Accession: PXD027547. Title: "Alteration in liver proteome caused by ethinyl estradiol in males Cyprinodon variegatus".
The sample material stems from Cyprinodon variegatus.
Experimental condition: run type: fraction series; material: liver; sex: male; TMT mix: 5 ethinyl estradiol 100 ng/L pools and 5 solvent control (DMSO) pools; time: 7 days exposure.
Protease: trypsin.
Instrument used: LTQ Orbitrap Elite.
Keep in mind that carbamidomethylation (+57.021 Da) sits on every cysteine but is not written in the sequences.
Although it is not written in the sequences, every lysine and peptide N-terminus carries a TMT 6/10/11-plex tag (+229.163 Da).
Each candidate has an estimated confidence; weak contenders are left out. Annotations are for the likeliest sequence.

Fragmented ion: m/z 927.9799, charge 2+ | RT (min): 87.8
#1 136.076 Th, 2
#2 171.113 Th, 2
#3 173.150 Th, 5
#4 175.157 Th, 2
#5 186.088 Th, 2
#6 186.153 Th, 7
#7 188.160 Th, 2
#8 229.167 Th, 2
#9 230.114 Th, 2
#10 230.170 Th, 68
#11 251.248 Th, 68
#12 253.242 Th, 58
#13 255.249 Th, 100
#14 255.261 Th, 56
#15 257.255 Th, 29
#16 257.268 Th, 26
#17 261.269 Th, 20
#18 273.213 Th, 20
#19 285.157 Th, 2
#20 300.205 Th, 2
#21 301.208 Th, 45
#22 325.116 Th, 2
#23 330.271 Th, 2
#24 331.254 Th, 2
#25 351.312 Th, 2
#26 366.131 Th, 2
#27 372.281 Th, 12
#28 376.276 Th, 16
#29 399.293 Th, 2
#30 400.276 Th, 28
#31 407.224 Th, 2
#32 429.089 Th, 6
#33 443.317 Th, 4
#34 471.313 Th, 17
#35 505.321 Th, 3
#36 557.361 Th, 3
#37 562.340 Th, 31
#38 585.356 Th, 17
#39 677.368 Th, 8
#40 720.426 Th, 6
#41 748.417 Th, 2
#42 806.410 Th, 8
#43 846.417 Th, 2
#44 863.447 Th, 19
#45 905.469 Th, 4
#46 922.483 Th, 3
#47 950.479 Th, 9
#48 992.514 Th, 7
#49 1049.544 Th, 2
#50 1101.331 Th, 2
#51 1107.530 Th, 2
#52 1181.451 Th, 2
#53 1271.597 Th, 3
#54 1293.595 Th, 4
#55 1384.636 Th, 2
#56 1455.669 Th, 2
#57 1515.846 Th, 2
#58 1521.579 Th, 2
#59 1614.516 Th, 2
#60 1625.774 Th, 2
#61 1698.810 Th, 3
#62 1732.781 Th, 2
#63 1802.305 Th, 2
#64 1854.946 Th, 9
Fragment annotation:
136.076 imm. Y
230.170 tag ion
273.213 a1
285.157 internal VAN
301.208 b1
366.131 internal YDS
372.281 a2
376.276 y1
400.276 b2
443.317 a3
471.313 b3
505.321 y2
557.361 a4
562.340 y3
585.356 b4
677.368 y4
720.426 a5
748.417 b5
806.410 y5
846.417 b6-NH3
863.447 b6
905.469 y6
922.483 a7
950.479 b7
992.514 y7
1049.544 b8
1107.530 y8
1384.636 y10
1455.669 y11
1854.946 p
Hits: {"AVANYDSVEDGEK": "99%"}
Calculated mass: 1853.9413 Da
Explained intensity: 45%
Bond coverage: 12 of 12
Source protein: Peroxisomal multifunctional enzyme type 2 (A0A3Q2GPE7)
Position in protein: 67-79
Organism: Cyprinodon variegatus
Neutral mass: 1853.945 Da
Order taken from the database: none